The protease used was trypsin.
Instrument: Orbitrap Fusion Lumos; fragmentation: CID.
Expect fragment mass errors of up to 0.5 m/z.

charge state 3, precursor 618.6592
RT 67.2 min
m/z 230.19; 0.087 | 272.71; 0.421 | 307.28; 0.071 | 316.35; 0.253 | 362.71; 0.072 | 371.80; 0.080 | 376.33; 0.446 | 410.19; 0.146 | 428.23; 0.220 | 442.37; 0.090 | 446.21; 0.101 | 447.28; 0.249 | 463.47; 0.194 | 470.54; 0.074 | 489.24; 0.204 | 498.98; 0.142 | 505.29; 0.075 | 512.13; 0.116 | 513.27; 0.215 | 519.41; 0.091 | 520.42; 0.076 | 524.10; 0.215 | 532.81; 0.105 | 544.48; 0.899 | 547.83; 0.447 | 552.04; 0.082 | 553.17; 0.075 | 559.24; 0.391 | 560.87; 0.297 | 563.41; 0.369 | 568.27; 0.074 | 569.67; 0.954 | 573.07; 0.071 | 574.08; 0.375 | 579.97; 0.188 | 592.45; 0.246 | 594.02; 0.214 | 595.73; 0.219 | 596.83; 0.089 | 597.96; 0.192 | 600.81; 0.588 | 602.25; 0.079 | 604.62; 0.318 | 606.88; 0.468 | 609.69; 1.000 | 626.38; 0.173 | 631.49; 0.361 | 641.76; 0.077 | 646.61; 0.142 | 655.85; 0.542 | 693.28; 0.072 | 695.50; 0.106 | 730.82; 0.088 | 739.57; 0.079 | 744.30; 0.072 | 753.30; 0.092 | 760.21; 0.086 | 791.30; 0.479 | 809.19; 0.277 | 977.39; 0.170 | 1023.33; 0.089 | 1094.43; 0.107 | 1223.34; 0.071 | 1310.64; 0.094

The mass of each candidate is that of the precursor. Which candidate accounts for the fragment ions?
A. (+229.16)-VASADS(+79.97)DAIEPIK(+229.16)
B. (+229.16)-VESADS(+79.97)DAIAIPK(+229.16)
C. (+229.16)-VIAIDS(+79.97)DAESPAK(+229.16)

It's C: (+229.16)-VIAIDS(+79.97)DAESPAK(+229.16).

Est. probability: 99%
Peaks accounted for: 544.48 = y3+, 655.85 = b10++, 606.88 = b10-H3PO4++, 547.83 = b8++, 376.33 = y1+, 272.71 = y3++, 563.41 = b9-H3PO4++, 631.49 = y4+, 316.35 = y4++, 447.28 = y2+, 513.27 = b3+, 463.47 = b7-H3PO4++, 626.38 = b4+, 498.98 = b8-H3PO4++, 512.13 = b7++, 1094.43 = b8+, 695.50 = b11-H2O++, 1310.64 = b10+, 442.37 = b2+, 730.82 = b12-H2O++